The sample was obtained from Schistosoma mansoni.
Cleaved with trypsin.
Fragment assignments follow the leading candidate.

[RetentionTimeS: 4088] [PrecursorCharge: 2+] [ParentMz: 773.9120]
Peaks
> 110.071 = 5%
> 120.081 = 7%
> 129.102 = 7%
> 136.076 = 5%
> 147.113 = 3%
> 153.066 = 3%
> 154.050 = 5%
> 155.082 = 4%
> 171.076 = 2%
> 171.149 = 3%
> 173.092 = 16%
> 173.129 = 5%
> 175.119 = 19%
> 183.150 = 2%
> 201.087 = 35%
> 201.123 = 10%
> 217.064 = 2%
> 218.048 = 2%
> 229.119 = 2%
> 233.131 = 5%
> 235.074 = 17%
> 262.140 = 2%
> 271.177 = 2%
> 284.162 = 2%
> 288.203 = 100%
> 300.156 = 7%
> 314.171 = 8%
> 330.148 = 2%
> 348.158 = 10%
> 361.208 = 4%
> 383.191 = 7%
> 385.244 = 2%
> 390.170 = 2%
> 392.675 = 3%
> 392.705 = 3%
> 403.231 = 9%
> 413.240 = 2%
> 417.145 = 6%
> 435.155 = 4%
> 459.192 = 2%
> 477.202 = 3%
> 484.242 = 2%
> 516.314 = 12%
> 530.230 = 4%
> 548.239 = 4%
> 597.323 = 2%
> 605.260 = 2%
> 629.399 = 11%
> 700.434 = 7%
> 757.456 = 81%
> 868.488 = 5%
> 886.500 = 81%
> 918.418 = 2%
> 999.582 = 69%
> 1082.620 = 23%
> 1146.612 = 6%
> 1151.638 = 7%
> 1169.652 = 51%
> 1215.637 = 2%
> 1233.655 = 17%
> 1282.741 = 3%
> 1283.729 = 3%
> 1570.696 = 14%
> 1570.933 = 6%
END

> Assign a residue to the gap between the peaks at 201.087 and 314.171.
Gap 113.084: leucine or isoleucine (L/I), residue mass 113.084.

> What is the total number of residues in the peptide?
Peptide length = 14 residues.

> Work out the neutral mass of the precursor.
1545.809 Da, the result of (m/z minus 1.00728) times 2.

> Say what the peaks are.
173.09 -> a2, 173.13 -> int IS-CO, 175.12 -> y1, 201.09 -> b2, 201.12 -> int IS, 217.06 -> int SM[Oxidation]-H2O, 229.12 -> int LD, 235.07 -> int SM[Oxidation], 271.18 -> y2-NH3, 288.20 -> y2, 300.16 -> int LEG, 314.17 -> b3, 330.15 -> int ISM[Oxidation]-H2O, 348.16 -> int ISM[Oxidation], 383.19 -> b4-H2O, 390.17 -> int M[Oxidation]LE, 403.23 -> y3, 413.24 -> int AILD, 477.20 -> int EISM[Oxidation], 484.24 -> b5-CH4SO, 516.31 -> y4, 530.23 -> b5-H2O, 548.24 -> b5, 597.32 -> b6-CH4SO, 629.40 -> y5, 700.43 -> y6, 757.46 -> y7, 868.49 -> y8-H2O, 886.50 -> y8, 918.42 -> b9, 999.58 -> y9, 1082.62 -> y10-CH4SO, 1146.61 -> y10, 1169.65 -> y11-CH4SO, 1215.64 -> y11-H2O, 1233.66 -> y11, 1282.74 -> y12-CH4SO

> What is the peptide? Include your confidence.
AEISM[Oxidation]LEGAILDIR (confident)

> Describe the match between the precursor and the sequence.
Computed m/z 773.9109, giving +1.4 ppm error.

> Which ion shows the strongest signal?
m/z 288.203 represents y2, namely the last 2 residues (IR), charge 1+.

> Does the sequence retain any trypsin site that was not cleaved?
No.

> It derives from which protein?
Glutathione S-transferase class-mu 26 kDa isozyme (Smp_102070, P35661), residues 90 to 103; the same sequence is also encoded elsewhere (other genes: 1).